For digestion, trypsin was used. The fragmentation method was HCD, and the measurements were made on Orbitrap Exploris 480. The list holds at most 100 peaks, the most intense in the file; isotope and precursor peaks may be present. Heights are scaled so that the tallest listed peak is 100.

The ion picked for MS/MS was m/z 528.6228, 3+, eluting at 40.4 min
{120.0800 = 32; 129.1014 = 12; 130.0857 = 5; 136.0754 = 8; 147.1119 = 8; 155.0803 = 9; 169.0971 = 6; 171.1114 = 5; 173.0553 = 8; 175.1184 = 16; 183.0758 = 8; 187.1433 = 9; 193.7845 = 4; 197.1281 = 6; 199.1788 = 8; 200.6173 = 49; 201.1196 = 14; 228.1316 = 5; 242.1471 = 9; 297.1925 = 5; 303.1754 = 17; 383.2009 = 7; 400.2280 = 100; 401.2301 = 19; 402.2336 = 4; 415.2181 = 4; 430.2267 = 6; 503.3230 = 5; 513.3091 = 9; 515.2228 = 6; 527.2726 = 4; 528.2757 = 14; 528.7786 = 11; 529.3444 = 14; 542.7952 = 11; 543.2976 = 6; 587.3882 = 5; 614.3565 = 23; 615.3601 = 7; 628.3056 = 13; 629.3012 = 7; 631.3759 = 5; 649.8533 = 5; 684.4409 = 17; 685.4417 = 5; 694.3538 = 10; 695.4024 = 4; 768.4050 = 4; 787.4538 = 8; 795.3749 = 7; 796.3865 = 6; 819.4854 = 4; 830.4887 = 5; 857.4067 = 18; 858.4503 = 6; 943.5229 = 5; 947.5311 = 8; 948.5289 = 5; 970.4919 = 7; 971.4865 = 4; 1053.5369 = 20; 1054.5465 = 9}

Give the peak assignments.
y1 = 175.1184; y3 = 303.1754; y4 = 400.2280; y4(2+) = 200.6173; y5 = 513.3091; y6 = 614.3565; y9 = 947.5311; y10(2+) = 542.7952; y12(2+) = 649.8533; b2 = 173.0553; b7 = 694.3538; b8 = 857.4067; b9 = 970.4919; y4-NH3 = 383.2009; b10-H2O = 1053.5369; int PA = 169.0971; int GL = 171.1114; imm Y = 136.0754; y4(2+) M+1 = 201.1196; y4 M+1 = 401.2301; y4 M+2 = 402.2336; y10(2+) M+1 = 543.2976; y6 M+1 = 615.3601; y9 M+1 = 948.5289; b9 M+1 = 971.4865; b10-H2O M+1 = 1054.5465

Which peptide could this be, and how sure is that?
DGLTIHGYLTLPAGR 0.99